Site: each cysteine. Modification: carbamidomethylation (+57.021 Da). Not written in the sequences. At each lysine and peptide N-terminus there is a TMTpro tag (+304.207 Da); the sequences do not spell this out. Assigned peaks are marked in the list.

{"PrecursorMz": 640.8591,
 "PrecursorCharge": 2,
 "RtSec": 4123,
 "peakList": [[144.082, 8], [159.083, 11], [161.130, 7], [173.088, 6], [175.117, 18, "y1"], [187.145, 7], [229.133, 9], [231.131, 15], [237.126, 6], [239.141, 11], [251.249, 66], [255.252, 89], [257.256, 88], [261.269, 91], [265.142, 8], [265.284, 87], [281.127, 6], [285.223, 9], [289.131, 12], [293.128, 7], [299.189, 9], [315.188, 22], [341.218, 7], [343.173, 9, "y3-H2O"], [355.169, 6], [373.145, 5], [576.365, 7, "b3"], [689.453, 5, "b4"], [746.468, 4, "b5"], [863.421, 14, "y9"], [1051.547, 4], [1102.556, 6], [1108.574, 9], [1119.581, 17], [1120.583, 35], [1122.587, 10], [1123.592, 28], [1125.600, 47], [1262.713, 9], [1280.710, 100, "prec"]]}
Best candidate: LGTLGSSGER
Estimated confidence: probable
Runners-up: -
Mods: only the fixed ones
Calculated monoisotopic mass: 1279.7057 Da
Mass error: -1.6 ppm
Explained intensity: 17%
Bond coverage: 5 of 9
Protein match: Membrane-associated progesterone receptor component 2 isoform X2 (Pgrmc2, A0A8C2MME9)
Position in protein: 10-19
Species: Cricetulus griseus
Precursor neutral mass: 1279.704 Da

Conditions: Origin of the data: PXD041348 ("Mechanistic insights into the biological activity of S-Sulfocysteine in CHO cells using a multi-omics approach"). Sample origin: Cricetulus griseus. Conditions of this sample: run type: fraction series; strain: CHO-K1 GS; material: cells; extract: tryptic peptides, high pH reversed-phase fraction; fraction: fraction 3. The enzyme used for digestion was trypsin. Data acquired on timsTOF Pro.